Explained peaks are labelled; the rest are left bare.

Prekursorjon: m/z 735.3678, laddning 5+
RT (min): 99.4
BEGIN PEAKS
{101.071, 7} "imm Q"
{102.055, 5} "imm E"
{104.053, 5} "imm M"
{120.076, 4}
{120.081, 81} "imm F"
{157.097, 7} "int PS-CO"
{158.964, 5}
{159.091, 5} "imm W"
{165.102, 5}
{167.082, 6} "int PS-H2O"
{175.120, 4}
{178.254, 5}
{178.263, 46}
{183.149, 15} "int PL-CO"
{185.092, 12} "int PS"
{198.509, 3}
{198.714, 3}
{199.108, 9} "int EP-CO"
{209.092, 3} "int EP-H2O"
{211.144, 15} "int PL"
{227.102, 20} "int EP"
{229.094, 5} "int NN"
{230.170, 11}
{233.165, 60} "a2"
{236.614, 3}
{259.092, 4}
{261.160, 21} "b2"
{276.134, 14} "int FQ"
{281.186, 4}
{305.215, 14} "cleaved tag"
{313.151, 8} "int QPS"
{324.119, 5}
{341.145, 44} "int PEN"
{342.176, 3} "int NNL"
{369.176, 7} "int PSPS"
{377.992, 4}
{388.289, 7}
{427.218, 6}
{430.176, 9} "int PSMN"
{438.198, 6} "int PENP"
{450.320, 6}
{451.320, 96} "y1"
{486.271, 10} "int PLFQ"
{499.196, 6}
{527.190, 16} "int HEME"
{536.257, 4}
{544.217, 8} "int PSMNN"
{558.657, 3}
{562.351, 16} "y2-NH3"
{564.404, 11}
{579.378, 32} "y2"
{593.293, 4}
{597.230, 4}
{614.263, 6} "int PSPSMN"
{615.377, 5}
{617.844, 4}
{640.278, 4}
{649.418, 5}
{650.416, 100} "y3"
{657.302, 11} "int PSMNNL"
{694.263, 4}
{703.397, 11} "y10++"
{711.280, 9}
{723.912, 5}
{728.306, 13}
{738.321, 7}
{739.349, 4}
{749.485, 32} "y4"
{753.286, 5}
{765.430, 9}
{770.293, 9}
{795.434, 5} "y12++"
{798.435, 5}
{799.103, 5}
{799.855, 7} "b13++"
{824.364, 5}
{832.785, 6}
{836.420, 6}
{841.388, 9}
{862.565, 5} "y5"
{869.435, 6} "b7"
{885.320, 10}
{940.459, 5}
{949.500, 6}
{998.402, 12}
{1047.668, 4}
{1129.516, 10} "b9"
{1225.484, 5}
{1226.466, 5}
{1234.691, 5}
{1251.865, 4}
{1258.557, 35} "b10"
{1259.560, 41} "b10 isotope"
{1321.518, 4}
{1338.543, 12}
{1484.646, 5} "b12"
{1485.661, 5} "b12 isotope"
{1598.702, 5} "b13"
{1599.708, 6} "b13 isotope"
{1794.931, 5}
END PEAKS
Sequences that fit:
#1 FILDGWHEMEPENPLFQPSPSMNNLVAQK[TMTpro]	0.90
Calculated mass: 3671.8077 Da; Precursor error: -1.4 ppm; Bonds covered: 13 of 28; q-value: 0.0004; Taxon: Mus musculus; Precursor neutral mass: 3671.803 Da

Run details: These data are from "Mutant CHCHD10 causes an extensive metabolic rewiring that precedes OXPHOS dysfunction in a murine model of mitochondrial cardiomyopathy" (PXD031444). The sample is from Mus musculus. Experimental condition: material: heart. Proteolytic enzyme: trypsin. Fragmentation by HCD; spectra measured on Orbitrap Fusion Lumos.